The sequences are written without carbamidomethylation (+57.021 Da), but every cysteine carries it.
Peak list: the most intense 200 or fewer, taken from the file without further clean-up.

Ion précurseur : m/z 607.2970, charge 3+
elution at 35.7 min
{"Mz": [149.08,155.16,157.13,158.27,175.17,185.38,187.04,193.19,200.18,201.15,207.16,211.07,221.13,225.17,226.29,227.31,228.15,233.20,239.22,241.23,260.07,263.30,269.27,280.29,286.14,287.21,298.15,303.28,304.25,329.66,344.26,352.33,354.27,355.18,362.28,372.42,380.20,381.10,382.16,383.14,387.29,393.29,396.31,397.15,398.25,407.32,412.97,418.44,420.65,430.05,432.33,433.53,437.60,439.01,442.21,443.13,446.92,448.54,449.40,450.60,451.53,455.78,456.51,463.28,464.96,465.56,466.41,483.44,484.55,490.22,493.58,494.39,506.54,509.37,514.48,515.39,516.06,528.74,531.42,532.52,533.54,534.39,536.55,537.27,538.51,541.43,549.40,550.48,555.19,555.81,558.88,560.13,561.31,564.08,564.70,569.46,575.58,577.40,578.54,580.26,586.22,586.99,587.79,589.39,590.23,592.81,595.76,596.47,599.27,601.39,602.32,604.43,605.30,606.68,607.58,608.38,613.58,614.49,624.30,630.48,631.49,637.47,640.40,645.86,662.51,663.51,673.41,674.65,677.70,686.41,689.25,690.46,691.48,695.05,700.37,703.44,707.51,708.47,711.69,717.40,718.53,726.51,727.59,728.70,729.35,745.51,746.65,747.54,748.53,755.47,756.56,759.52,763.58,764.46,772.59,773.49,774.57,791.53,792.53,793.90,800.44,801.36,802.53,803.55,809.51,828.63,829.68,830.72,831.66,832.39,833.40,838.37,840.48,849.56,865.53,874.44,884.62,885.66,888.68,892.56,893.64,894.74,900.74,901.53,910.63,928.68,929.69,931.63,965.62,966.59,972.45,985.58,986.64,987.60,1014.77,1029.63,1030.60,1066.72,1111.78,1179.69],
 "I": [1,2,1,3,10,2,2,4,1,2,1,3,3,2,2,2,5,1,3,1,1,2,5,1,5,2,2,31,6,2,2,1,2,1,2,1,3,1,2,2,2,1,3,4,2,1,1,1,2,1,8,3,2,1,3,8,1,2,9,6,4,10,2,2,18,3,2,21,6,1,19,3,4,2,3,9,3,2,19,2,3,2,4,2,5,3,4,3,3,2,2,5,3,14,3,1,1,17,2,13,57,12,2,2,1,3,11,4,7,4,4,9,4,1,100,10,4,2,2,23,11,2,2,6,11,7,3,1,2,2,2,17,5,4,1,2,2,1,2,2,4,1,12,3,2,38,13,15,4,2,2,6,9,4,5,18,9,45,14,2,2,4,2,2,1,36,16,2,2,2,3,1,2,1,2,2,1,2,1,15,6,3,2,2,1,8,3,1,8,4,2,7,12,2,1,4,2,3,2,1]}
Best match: RYEQLTHM[Oxidation]DVVEQR [99%]
PTMs: oxidation on M8
Formula: C76H122N24O26S
Monoisotopic mass: 1818.8683 Da
Precursor mass error: +0.5 ppm
Intensity explained: 34%
Bonds covered: 11 of 13
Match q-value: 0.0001
Taxon: Deinococcus radiodurans
Order taken from the database: R1-E3
Peak assignments:
* 175.17 = y1 +R
* 303.28 = y2 +Q
* 432.33 = y3 +E
* 531.42 = y4 +V
* 630.48 = y5 +V
* 745.51 = y6 +D
* 892.56 = y7 +M[Oxidation]
* 1029.63 = y8 +H
* 515.39 = y8++
* 449.40 = b3 +RYE
* 577.40 = b4 +Q
* 690.46 = b5 +L
* 791.53 = b6 +T
* 928.68 = b7 +H
* 464.96 = b7++
* 538.51 = b8++ +M[Oxidation]
* 595.76 = b9++ +D
* 759.52 = b12++ +VVE
* 773.49 = b6-H2O
* 910.63 = b7-H2O
* 662.51 = a5
* 433.53 = y3 13C
* 532.52 = y4 13C
* 578.54 = b4 13C
* 631.49 = y5 13C
* 691.48 = b5 13C
* 746.65 = y6 13C
* 774.57 = b6-H2O 13C
* 792.53 = b6 13C
* 893.64 = y7 13C
* 929.69 = b7 13C
* 1030.60 = y8 13C

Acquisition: Proteins were subjected to digestion with trypsin. Which fragmentation method? HCD. Fragment masses are of low resolution, good to about 0.5 m/z.